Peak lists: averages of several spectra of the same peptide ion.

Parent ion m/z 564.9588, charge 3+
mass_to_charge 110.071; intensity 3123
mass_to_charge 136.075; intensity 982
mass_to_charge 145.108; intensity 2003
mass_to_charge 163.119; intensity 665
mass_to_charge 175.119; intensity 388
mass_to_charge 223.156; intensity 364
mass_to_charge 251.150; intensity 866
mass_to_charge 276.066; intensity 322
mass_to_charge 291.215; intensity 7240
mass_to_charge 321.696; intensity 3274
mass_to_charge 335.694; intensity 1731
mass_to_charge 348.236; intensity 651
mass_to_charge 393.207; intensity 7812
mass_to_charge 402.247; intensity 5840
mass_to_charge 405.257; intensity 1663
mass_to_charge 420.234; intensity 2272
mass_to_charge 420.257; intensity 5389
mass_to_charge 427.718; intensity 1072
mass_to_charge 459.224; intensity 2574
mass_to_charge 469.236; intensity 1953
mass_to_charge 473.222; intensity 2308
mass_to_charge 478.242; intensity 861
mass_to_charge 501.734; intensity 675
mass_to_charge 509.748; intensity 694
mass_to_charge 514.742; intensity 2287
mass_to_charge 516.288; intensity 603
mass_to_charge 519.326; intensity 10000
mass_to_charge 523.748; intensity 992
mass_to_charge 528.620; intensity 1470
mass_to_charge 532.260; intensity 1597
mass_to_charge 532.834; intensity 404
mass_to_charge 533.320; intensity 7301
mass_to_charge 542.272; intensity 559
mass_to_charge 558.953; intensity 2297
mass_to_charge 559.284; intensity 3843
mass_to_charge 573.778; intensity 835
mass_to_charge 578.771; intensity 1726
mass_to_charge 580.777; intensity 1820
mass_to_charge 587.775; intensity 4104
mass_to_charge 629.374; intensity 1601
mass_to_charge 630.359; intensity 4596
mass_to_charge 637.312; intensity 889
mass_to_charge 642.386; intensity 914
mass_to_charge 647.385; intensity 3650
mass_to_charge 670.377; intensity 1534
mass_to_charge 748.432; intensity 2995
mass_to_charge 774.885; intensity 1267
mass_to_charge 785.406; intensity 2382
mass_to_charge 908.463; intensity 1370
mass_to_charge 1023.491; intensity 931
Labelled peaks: 291.215 -> y1; 420.257 -> y2; 519.326 -> y3; 647.385 -> y4; 748.432 -> y5; 908.463 -> y6; 1023.491 -> y7; 580.777 -> y8(2+); 420.234 -> b2; 533.320 -> b3; 670.377 -> b4; 335.694 -> b4(2+); 785.406 -> b5; 393.207 -> b5(2+); 473.222 -> b6(2+); 523.748 -> b7(2+); 587.775 -> b8(2+); 637.312 -> b9(2+); 402.247 -> y2-H2O; 629.374 -> y4-H2O; 630.359 -> y4-NH3; 516.288 -> b3-NH3; 514.742 -> b7-H2O(2+); 578.771 -> b8-H2O(2+); 642.386 -> a4; 558.953 -> parent-H2O(3+); 559.284 -> parent-NH3(3+); 223.156 -> internal-LH-CO; 251.150 -> internal-LH; 276.066 -> internal-DC(+57.02); 110.071 -> imm. H; 145.108 -> tag ion
First choice: (+144.10)-FQLHDC(+57.02)TQVEK(+144.10)
ID confidence: 99%
Could also be: none close
Bond coverage: 9 of 10; Stretches of unproven order: F1-Q2

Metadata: Sampled organism(s): Plasmodium falciparum. Fragmentation was done with HCD.